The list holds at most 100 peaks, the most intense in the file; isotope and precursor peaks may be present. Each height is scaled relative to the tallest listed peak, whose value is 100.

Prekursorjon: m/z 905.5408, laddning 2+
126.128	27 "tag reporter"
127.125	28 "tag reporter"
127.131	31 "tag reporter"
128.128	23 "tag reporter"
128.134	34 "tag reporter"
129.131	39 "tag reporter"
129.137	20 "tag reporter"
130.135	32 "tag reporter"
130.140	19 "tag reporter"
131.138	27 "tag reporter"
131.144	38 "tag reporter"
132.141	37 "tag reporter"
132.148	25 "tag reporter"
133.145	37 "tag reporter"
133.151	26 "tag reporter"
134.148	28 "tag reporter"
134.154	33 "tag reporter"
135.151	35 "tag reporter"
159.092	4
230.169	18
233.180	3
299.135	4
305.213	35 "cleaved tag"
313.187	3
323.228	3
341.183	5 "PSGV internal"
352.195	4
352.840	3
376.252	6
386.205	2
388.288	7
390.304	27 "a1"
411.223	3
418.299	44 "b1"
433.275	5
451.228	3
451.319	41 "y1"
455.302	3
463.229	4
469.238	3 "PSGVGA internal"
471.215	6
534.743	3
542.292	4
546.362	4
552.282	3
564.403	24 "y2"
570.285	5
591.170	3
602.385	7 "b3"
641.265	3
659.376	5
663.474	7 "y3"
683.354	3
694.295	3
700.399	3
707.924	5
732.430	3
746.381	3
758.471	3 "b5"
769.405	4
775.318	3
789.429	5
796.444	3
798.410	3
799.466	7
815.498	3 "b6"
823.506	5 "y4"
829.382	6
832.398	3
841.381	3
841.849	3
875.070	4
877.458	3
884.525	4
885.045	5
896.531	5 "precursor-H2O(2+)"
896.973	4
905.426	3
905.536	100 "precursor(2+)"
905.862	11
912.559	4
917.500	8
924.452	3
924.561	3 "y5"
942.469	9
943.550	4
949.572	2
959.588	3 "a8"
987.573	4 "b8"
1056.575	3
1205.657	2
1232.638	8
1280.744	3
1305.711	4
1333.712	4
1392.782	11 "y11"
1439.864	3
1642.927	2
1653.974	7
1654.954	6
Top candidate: (tmtpro)-LPSGVGATC(cam)VLK(tmtpro), near certain, 99%
Modified residues: a TMTpro tag on the N-terminus, carbamidomethylation on C9 and a TMTpro tag on K12 | Precursor mass error: -0.5 ppm | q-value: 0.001 | Source protein: ATP-binding cassette sub-family A member 2 (ABCA2, Q9BZC7) | Organism: Homo sapiens | Neutral mass: 1809.067 Da | Order not fixed by the main ion series: P2-S3, G4-V5

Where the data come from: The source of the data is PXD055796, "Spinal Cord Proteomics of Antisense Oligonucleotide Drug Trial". Source species: Homo sapiens. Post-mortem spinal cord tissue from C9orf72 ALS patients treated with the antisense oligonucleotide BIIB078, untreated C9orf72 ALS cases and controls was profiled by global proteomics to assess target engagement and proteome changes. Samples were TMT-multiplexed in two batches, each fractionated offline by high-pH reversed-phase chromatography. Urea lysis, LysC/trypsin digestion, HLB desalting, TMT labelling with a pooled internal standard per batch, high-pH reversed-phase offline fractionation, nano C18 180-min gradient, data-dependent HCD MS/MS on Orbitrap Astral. Sample details: run type: fraction series; material: spinal cord tissue; extract: high-pH reversed-phase peptide fraction; fraction: 24. Cleavage enzyme: trypsin. Measured on Orbitrap Astral (HCD).